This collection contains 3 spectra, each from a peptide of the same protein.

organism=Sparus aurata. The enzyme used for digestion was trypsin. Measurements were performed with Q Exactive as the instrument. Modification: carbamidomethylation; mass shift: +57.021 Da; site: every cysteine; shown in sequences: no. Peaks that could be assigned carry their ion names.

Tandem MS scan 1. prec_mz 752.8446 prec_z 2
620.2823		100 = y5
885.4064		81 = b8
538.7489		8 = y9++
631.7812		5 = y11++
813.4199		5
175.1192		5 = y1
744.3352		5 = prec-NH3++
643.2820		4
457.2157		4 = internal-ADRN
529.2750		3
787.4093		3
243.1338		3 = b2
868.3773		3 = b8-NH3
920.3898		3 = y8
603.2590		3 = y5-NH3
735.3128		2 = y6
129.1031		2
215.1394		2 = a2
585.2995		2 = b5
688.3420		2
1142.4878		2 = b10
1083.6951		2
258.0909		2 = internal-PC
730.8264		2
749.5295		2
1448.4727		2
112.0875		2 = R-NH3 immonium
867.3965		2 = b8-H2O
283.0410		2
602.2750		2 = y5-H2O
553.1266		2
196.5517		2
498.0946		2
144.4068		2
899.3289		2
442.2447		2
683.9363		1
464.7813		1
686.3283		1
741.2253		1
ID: LEADRNADPCTSR [very strong, 99%]

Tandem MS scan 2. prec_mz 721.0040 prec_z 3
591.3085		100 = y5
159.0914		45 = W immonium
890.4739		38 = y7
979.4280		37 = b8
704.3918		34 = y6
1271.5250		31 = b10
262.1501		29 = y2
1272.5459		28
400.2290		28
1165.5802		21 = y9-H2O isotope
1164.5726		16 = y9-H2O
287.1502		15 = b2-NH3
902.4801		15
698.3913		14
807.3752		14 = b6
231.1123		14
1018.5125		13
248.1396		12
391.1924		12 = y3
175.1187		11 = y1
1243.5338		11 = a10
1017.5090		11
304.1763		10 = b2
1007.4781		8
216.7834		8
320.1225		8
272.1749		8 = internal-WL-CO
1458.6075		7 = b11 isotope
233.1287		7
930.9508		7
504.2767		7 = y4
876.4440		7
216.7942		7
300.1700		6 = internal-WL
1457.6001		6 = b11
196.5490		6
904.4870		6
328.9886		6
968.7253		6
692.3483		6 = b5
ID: FRPYQDGDYEWLSIESR [very strong, 99%]

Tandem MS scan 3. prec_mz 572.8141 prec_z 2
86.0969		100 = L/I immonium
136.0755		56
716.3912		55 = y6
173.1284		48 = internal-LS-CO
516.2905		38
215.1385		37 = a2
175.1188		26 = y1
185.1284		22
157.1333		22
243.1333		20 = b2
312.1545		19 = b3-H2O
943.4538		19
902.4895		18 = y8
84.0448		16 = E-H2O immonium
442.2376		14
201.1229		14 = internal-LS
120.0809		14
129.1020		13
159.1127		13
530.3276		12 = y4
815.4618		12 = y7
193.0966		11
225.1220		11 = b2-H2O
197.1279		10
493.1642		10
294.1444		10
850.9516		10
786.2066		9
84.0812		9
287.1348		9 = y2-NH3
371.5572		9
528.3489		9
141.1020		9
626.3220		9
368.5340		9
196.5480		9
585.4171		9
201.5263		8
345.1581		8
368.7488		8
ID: ELSVGELLER [very strong, 99%]

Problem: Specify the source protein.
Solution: Metalloendopeptidase (LOC115580127, A0A671UHR6).

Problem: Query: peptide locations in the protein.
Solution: ELSVGELLER (33-42), LEADRNADPCTSR (65-77), FRPYQDGDYEWLSIESR (122-138).

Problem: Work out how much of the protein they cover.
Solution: Out of 268 residues, 40; that is 15%.